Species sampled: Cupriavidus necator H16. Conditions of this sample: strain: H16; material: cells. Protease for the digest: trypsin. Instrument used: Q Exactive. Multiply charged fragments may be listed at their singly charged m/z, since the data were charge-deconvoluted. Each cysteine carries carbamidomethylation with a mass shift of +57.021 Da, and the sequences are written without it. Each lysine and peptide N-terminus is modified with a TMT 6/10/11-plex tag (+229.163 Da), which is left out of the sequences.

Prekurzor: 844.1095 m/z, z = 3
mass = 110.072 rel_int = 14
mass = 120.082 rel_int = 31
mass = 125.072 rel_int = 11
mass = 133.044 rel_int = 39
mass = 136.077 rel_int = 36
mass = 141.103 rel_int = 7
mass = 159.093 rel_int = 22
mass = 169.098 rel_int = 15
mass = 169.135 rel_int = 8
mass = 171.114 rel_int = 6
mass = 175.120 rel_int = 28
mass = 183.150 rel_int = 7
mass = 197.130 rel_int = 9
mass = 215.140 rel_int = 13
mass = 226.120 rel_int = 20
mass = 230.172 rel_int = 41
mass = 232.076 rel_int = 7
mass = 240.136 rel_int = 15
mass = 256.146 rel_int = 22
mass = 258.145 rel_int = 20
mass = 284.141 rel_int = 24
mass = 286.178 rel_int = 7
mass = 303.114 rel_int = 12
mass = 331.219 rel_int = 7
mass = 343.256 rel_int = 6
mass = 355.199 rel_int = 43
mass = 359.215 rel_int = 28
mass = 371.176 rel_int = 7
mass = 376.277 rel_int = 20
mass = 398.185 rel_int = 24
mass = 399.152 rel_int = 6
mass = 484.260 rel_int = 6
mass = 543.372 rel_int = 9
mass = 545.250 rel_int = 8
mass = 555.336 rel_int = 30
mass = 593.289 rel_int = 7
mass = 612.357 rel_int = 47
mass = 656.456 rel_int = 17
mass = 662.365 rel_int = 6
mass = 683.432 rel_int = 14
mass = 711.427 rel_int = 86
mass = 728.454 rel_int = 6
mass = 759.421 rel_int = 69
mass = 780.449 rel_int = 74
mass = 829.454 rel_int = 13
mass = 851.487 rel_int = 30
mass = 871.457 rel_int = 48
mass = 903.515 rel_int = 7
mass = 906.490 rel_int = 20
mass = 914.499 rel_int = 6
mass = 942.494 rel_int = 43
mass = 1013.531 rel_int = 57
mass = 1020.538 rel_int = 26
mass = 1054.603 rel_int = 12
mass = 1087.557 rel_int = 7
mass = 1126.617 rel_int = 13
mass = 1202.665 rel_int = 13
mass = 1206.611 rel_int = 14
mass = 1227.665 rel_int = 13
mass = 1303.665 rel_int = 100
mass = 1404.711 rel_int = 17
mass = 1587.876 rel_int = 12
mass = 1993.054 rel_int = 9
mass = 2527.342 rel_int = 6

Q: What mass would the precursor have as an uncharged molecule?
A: The neutral mass is 2529.307 Da, from (m/z − 1.00728) × 3.

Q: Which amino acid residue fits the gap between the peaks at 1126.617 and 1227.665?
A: The gap comes to 101.048. The residue that fits is threonine (T), residue mass 101.048.

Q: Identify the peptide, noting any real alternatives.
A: EPVGVCAAITPWNFPAAMITR
Probability: 0.99

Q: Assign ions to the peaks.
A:
mz,ion
120.082,immonium F
133.044,immonium C(cam)
141.103,internal PA-CO
159.093,immonium W
169.098,internal PA
169.135,internal PV-CO
175.120,y1
197.130,internal PV
215.140,internal IT
230.172,intact tag
232.076,internal CA
240.136,internal PAA
256.146,internal PW-CO
284.141,internal PW
286.178,internal AIT
303.114,internal CAA
331.219,a1
359.215,b1
371.176,internal PAAM
398.185,internal PWN
484.260,internal PAAMI
545.250,internal PWNF
555.336,b3
612.357,b4
662.365,y6
683.432,a5
711.427,b5
759.421,y7
871.457,b6
906.490,y8
914.499,a7
942.494,b7
1013.531,b8
1020.538,y9
1126.617,b9
1206.611,y10
1227.665,b10
1303.665,y11
1404.711,y12

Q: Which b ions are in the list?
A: b1, b3, b4, b5, b6, b7, b8, b9 and b10.